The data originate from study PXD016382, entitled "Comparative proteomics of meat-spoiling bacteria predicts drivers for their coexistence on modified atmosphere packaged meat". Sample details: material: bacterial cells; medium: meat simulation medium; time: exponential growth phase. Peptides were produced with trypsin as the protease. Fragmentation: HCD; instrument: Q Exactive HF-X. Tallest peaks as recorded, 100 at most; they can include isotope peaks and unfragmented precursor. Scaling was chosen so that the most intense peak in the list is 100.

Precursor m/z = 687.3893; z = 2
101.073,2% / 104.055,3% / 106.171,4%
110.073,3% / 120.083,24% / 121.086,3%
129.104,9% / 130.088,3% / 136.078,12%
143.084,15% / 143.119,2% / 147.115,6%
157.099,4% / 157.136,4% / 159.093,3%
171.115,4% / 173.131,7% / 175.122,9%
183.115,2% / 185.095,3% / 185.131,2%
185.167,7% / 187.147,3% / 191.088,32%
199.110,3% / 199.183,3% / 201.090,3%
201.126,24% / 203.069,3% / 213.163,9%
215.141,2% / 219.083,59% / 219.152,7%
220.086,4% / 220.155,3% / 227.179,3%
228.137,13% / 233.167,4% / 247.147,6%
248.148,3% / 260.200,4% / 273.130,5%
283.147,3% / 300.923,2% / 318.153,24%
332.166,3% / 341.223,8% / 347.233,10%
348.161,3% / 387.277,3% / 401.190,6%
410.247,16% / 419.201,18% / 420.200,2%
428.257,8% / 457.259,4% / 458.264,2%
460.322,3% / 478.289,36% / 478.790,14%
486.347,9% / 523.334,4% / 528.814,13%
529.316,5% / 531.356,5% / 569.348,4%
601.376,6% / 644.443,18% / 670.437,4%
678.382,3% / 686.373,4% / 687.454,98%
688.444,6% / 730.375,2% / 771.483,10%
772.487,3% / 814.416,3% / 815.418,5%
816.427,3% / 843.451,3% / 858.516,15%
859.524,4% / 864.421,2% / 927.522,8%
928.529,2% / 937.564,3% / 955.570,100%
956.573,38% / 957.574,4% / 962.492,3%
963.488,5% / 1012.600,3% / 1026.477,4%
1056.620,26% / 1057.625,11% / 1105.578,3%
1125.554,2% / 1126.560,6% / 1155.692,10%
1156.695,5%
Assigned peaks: 175.122: y1+ +R | 387.277: y3+ +LV | 486.347: y4+ +V | 601.376: y5+ +D | 771.483: y7+ +GI | 858.516: y8+ +S | 955.570: y9+ +P | 478.289: y9++ | 1056.620: y10+ +T | 528.814: y10++ | 1155.692: y11+ +V | 219.083: b2+ +SM | 318.153: b3+ +V | 419.201: b4+ +T | 937.564: y9-H2O+ | 569.348: y11-H2O++ | 401.190: b4-H2O+ | 191.088: a2+ | 678.382: p-H2O++ | 143.119: int GI-CO | 157.099: int PS-CO | 171.115: int GI | 173.131: int VT-CO | 183.115: int VT-H2O | 185.095: int PS | 185.167: int VL-CO | 199.110: int TP | 201.126: int VT | 213.163: int VL | 332.166: int MVT | 104.055: imm M | 220.086: b2+ isotope | 420.200: b4+ isotope | 478.790: y9++ isotope | 529.316: y10++ isotope | 772.487: y7+ isotope | 859.524: y8+ isotope | 956.573: y9+ isotope | 957.574: y9+ 2nd isotope | 1057.625: y10+ isotope | 1156.695: y11+ isotope
Leading candidate: SMVTPSGIDVLVR
Probability correct: 0.99
Molecular formula: C59H104N16O19S; Bond coverage: 9 of 12; Precursor neutral mass: 1372.764 Da; Order not shown by the fragments: S1-M2, G7-I8, L11-V12